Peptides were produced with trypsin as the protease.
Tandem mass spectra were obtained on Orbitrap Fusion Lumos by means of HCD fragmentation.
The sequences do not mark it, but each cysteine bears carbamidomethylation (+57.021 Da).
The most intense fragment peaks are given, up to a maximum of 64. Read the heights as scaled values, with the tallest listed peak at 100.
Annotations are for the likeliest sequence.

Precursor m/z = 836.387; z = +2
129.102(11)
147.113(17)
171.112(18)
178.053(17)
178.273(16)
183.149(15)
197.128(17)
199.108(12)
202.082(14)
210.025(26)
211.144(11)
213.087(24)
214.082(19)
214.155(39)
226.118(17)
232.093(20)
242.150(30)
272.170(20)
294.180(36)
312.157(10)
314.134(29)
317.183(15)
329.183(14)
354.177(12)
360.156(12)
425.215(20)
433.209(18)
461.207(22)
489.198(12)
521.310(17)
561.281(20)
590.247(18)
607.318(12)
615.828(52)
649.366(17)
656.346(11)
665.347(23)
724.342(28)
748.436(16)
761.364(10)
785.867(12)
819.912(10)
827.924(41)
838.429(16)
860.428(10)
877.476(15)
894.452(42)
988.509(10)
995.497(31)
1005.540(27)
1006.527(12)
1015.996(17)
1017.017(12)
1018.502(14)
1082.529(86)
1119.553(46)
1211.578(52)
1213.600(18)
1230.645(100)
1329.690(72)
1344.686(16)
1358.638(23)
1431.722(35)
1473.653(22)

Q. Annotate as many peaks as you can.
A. 272.170 y2 | 561.281 y5 | 724.342 y6 | 894.452 y8 | 995.497 y9 | 1082.529 y10 | 1211.578 y11 | 1358.638 y12 | 1473.653 y13 | 785.867 y14++ | 199.108 b2 | 314.134 b3 | 461.207 b4 | 590.247 b5 | 171.112 a2 | 433.209 a4 | 360.156 int PDF | 489.198 int PDFE

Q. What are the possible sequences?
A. TPDFESTGLYSAMPR
Confidence in the match: high
Probably co-isolated: QLSNPQQEVQNIFK/2 at m/z 836.93, with 147.113 y1 | 242.150 b2 | 294.180 y2 | 329.183 b3 | 521.310 y4 | 649.366 y5 | 748.436 y6 | 877.476 y7 | 1005.540 y8 | 1230.645 y10 | 1344.686 y11 | 1431.722 y12